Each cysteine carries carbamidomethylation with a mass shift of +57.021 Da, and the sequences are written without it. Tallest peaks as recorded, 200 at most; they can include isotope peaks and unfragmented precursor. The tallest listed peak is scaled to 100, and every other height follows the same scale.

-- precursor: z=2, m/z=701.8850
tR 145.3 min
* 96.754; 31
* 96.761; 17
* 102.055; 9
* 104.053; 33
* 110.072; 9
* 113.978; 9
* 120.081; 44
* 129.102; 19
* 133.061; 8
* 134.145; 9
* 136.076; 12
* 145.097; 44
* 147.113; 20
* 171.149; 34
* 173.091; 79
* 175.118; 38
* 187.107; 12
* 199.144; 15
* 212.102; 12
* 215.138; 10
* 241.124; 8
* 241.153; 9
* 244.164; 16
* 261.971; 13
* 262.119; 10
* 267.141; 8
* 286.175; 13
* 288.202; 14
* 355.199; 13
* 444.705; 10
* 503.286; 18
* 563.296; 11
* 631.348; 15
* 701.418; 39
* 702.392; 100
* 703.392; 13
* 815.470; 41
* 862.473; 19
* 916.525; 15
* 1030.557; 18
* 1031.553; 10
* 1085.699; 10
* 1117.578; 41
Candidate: TALSNTIAQTNLR
Assignment confidence: firm
Chemical formula: C58H103N19O21
Precursor error: -1.5 ppm
Backbone bonds with an ion: 9 of 12
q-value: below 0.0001
Source protein: WASH complex subunit strumpellin (TRIADDRAFT_27621, B3S1C5)
Location: 312-324
Neutral mass: 1401.755 Da
Labelled peaks: 145.097 (a2) | 173.091 (b2) | 175.118 (y1) | 215.138 (internal TI) | 286.175 (b3) | 288.202 (y2) | 355.199 (b4-18) | 503.286 (y4) | 631.348 (y5) | 815.470 (y7) | 916.525 (y8) | 1030.557 (y9) | 1031.553 (y9 iso1) | 1117.578 (y10)

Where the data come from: Origin (species): Trichoplax sp. H2. Sample details: material: whole animals. Protein digestion was performed with trypsin. Fragment spectra were generated by HCD and measured on Q Exactive.